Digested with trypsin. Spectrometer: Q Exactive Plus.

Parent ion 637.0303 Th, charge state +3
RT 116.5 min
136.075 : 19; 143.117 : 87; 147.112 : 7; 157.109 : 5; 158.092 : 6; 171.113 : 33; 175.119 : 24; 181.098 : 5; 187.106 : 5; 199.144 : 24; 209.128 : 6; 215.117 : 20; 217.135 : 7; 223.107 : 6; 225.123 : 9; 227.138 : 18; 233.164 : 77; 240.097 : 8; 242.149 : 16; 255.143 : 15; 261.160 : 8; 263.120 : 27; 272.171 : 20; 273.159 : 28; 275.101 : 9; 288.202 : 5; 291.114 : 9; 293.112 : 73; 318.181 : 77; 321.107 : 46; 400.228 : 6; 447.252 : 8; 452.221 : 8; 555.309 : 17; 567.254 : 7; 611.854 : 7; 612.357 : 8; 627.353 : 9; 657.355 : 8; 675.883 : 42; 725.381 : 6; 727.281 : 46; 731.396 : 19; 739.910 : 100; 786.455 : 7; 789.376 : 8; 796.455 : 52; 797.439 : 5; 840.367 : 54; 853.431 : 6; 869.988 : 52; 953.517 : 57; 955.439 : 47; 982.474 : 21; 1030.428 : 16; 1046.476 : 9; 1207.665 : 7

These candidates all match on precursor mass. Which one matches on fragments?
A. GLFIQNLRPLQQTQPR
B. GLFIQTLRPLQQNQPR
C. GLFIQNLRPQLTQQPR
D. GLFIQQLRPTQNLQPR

D - GLFIQQLRPTQNLQPR. b and y ions matched: 10 for A, 9 for B, 10 for C and 13 for D.

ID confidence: high, 99%
Peak identities: 143.117 is a2, 157.109 is y1-H2O, 158.092 is y1-NH3, 171.113 is b2, 175.119 is y1, 233.164 is LF-CO internal, 242.149 is IQ internal, 255.143 is y2-NH3, 261.160 is LF internal, 272.171 is y2, 318.181 is b3, 400.228 is y3, 555.309 is y9++, 611.854 is y10++, 612.357 is y10++ isotope, 627.353 is y5, 675.883 is y11++, 731.396 is y12-NH3++, 739.910 is y12++, 796.455 is y13++, 869.988 is y14++, 953.517 is y8